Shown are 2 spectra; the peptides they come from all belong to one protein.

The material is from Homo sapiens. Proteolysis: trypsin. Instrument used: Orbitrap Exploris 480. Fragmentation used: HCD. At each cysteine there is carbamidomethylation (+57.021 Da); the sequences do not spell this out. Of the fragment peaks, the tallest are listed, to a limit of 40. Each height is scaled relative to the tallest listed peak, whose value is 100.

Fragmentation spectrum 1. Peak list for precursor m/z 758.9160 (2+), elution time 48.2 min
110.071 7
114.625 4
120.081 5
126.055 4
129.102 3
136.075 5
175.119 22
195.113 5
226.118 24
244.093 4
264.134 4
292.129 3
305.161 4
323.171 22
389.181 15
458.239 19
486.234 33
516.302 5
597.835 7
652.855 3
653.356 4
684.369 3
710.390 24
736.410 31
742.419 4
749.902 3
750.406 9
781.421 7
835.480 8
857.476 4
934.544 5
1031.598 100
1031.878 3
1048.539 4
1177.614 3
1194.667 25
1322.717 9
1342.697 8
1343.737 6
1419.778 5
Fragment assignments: 175.119 -> y1; 736.410 -> y6; 835.480 -> y7; 934.544 -> y8; 1031.598 -> y9; 516.302 -> y9++; 1194.667 -> y10; 597.835 -> y10++; 1322.717 -> y11; 1419.778 -> y12; 710.390 -> y12++; 195.113 -> b2; 323.171 -> b3; 486.234 -> b4; 781.421 -> b7; 652.855 -> y11-H2O++; 653.356 -> y11-NH3++; 305.161 -> b3-H2O; 458.239 -> a4; 750.406 -> precursor-NH3++; 226.118 -> internal PQ; 264.134 -> internal QY-CO; 292.129 -> internal QY; 389.181 -> internal PQY; 684.369 -> internal PQYPVV; 110.071 -> imm(H); 136.075 -> imm(Y)
Peptide: PPQYPVVPVHLDR (confidence 99%)

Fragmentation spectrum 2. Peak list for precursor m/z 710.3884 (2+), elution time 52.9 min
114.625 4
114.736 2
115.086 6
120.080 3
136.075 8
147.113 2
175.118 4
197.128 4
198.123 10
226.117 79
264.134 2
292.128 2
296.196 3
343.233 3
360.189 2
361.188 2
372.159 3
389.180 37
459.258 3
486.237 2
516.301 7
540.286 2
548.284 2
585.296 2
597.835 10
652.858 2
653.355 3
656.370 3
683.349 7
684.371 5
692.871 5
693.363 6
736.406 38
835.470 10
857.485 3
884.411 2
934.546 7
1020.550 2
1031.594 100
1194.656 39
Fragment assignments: 175.118 -> y1; 540.286 -> y4; 736.406 -> y6; 835.470 -> y7; 934.546 -> y8; 1031.594 -> y9; 516.301 -> y9++; 1194.656 -> y10; 597.835 -> y10++; 226.117 -> b2; 389.180 -> b3; 486.237 -> b4; 585.296 -> b5; 684.371 -> b6; 360.189 -> y6-NH3++; 459.258 -> y8-NH3++; 652.858 -> y11-H2O++; 653.355 -> y11-NH3++; 198.123 -> a2; 361.188 -> a3; 656.370 -> a6; 197.128 -> internal PV; 264.134 -> internal QY-CO; 292.128 -> internal QY; 296.196 -> internal PVV; 136.075 -> imm(Y)
Peptide: PQYPVVPVHLDR (confidence 99%)

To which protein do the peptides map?
Non-secretory ribonuclease (RNASE2, P10153).

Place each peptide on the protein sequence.
PPQYPVVPVHLDR (147-159), PQYPVVPVHLDR (148-159).

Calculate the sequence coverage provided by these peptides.
Residue count: 13 covered of 161 total (8%).